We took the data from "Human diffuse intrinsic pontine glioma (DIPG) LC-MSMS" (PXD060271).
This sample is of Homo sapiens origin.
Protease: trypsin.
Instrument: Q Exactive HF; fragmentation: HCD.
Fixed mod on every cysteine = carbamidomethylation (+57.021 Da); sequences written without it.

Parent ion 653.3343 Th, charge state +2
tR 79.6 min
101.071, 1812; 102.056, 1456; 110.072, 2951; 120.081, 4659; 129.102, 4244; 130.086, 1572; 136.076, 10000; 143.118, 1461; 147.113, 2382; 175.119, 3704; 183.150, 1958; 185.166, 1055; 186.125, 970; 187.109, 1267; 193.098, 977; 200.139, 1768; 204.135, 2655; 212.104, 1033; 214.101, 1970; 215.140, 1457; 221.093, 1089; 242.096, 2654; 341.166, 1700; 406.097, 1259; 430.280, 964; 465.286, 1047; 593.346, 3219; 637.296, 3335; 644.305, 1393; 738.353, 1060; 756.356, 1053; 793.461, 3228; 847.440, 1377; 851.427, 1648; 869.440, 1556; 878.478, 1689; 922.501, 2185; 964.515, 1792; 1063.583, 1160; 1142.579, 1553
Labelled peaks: y1 +R (175.119), y4 +AAL (430.280), y5 +Y (593.346), y7 +SI (793.461), y8 +E (922.501), y10 +GY (1142.579), b2 +YG (221.093), a2 (193.098), immonium E (102.056), immonium Y (136.076)
Best hit: YGYESIYAALR (90%)
Elemental formula: C61H88N14O18
Theoretical neutral mass: 1304.6401 Da
Error: +10.7 ppm
Intensity explained: 34%
Bond coverage: 7 of 10
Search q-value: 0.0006
Protein match: Mitochondrial glycine transporter (SLC25A38, Q96DW6)
Protein positions: 156-166
Organism: Homo sapiens
Precursor neutral mass: 1304.654 Da